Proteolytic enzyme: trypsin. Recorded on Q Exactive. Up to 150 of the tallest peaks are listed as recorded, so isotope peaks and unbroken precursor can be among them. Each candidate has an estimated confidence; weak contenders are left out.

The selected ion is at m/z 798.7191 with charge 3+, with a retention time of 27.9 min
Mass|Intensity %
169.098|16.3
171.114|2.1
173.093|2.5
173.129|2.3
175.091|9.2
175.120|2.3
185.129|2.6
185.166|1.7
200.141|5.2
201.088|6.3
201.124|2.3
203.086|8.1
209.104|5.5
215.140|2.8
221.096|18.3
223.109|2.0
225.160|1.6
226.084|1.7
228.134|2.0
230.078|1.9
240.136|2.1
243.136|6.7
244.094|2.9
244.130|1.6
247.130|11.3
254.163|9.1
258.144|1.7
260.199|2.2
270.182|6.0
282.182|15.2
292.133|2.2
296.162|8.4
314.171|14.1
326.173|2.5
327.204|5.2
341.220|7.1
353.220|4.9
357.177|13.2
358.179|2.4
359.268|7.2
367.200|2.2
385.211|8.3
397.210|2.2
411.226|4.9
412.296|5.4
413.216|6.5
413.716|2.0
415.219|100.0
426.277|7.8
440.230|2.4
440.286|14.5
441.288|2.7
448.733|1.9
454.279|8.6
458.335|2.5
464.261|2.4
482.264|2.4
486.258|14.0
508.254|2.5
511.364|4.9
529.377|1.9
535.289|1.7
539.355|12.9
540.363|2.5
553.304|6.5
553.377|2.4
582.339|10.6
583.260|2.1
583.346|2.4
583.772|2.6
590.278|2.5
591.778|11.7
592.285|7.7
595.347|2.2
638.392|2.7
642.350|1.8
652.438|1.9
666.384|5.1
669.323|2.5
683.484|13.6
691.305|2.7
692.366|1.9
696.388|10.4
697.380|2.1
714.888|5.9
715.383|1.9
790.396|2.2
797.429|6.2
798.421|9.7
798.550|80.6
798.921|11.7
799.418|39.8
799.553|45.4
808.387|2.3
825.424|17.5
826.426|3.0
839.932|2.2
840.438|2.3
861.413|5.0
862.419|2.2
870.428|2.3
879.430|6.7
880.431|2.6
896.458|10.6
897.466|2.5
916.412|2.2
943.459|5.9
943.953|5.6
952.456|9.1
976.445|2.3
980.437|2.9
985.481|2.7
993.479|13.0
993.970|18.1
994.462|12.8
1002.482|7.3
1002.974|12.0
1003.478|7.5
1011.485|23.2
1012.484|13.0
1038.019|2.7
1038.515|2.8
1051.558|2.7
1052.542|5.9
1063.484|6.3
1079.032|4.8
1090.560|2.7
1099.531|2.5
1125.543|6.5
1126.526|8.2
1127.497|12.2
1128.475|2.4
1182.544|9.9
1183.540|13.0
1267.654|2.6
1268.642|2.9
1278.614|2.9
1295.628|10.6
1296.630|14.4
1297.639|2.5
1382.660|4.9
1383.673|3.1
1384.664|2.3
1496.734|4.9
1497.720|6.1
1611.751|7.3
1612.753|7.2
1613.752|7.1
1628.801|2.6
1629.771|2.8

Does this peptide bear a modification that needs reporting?
No, nothing to report.

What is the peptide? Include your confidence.
RPSIQNEADNGLSNDKYTVAMA (0.99)

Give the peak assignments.
ion	m/z
y2	221.096
y3	292.133
y10	1099.531
b2	254.163
b4	454.279
b5	582.339
b6	696.388
b7	825.424
b7++	413.216
b8	896.458
b8++	448.733
b9	1011.485
b10	1125.543
b11	1182.544
b11++	591.778
b12	1295.628
b13	1382.660
b14	1496.734
b15	1611.751
b16++	870.428
b18++	1002.482
y2-H2O	203.086
b7-NH3	808.387
b8-NH3	879.430
b8-NH3++	440.230
b9-H2O	993.479
b11-NH3++	583.260
b12-NH3	1278.614
b16-H2O++	861.413
b17-NH3++	943.459
b18-NH3++	993.970
b20-NH3++	1079.032
a7	797.429
internal GLS-H2O	240.136
internal GLS	258.144
internal PSIQNE	669.323
b7++ 13C	413.716
b5 13C	583.346
b7 13C	826.426
b8-NH3 13C	880.431
b8 13C	897.466
b17-NH3++ 13C	943.953
b9 13C	1012.484
b11 13C	1183.540
b12 13C	1296.630
b12 13C2	1297.639
b13 13C	1383.673
b15 13C	1612.753
b15 13C2	1613.752

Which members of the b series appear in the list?
b2, b4, b5, b6, b7, b8, b9, b10, b11, b12, b13, b14, b15, b16 and b18.

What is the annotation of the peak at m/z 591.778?
Ion b11++ is the peak at m/z 591.778: the first 11 residues (RPSIQNEADNG), charge 2+.

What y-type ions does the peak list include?
y2, y3 and y10.

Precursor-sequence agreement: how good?
Referenced to the computed m/z of 798.7167, the error is +3.1 ppm.